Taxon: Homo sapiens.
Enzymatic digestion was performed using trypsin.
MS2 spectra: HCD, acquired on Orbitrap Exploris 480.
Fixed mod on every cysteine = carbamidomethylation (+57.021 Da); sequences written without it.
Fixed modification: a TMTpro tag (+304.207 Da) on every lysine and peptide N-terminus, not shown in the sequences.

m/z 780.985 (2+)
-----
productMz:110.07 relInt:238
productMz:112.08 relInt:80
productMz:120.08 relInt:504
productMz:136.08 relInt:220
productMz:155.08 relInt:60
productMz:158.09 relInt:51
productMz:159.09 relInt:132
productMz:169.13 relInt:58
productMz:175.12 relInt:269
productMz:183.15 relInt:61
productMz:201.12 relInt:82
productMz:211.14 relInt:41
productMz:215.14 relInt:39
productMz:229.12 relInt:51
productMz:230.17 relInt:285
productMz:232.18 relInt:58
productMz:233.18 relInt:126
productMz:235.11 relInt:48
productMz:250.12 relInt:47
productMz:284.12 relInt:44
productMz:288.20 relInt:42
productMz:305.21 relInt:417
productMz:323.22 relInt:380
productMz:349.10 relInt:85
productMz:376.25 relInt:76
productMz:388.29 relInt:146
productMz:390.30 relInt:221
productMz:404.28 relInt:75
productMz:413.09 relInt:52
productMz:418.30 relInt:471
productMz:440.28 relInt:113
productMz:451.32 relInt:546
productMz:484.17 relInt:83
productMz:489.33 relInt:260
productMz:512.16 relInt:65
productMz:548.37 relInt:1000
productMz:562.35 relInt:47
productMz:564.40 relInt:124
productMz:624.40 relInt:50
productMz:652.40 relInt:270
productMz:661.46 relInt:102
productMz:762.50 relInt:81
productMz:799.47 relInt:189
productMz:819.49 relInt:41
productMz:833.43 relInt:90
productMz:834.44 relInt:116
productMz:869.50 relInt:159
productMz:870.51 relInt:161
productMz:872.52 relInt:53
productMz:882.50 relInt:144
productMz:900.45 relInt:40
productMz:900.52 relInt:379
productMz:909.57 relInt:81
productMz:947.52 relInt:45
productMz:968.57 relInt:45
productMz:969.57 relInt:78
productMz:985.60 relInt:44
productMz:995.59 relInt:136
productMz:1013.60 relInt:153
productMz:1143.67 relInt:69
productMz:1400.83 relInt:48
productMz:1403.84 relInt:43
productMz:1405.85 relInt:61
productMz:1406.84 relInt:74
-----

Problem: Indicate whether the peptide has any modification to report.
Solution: Modifications to report: none.

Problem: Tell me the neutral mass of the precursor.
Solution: By the relation M = (m/z − 1.00728) × 2, M is 1559.955 Da.

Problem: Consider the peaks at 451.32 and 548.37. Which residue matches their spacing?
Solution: The peaks are 97.05 apart, matching proline (P) with residue mass 97.05.

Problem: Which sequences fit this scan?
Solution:
#1 IAYFTLPK (confidence 99%)

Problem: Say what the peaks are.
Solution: 120.08 [imm(F)] | 136.08 [imm(Y)] | 183.15 [int. LP-CO] | 211.14 [int. LP] | 215.14 [int. TL] | 235.11 [int. AY] | 305.21 [whole tag] | 390.30 [a1] | 418.30 [b1] | 451.32 [y1] | 489.33 [b2] | 548.37 [y2] | 624.40 [a3] | 652.40 [b3] | 661.46 [y3] | 762.50 [y4] | 799.47 [b4] | 872.52 [a5] | 882.50 [b5-H2O] | 900.52 [b5] | 909.57 [y5] | 985.60 [a6] | 995.59 [b6-H2O] | 1013.60 [b6] | 1143.67 [y7]

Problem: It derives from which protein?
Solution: Regulator of nonsense transcripts 1 (UPF1, Q92900), residues 342 to 349.

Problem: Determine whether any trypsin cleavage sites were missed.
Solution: Count: 0.